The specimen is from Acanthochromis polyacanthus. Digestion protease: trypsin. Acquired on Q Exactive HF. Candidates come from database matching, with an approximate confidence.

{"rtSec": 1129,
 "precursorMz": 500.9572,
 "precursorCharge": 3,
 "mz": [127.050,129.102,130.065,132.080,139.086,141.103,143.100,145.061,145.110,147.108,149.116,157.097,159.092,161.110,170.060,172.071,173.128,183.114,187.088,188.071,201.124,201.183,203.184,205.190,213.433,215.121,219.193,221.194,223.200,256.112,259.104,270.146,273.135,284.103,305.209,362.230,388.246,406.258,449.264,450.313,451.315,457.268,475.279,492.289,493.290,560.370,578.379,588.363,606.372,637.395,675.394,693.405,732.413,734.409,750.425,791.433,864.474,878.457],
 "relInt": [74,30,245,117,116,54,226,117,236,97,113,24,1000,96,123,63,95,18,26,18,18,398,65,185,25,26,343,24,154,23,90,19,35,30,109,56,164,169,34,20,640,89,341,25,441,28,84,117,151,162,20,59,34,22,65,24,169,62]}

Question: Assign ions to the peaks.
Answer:
* 451.32 = y1 +K(+304.21)
* 637.40 = y2 +W
* 406.26 = b1 +(+304.21)-T
* 493.29 = b2 +S
* 606.37 = b3 +I
* 693.41 = b4 +S
* 750.43 = b5 +G
* 864.47 = b6 +N
* 734.41 = y3-NH3
* 791.43 = y4-NH3
* 878.46 = y5-NH3
* 475.28 = b2-H2O
* 588.36 = b3-H2O
* 675.39 = b4-H2O
* 732.41 = b5-H2O
* 578.38 = a3
* 127.05 = internal SG-H2O
* 145.06 = internal SG
* 172.07 = internal GN
* 173.13 = internal SI-CO
* 183.11 = internal SI-H2O
* 201.12 = internal SI
* 259.10 = internal SGN
* 159.09 = immonium W
* 305.21 = cleaved tag

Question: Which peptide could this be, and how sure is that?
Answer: (+304.21)-TSISGNWK(+304.21)
P(correct): 99%

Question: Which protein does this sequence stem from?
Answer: Synapsin-1 (A0A3Q1EXW1), residues 349 to 356; number of other genes with the same peptide: 3.

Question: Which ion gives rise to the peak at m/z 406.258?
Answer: Ion b1 is the peak at m/z 406.258: the first residue (T), charge 1+.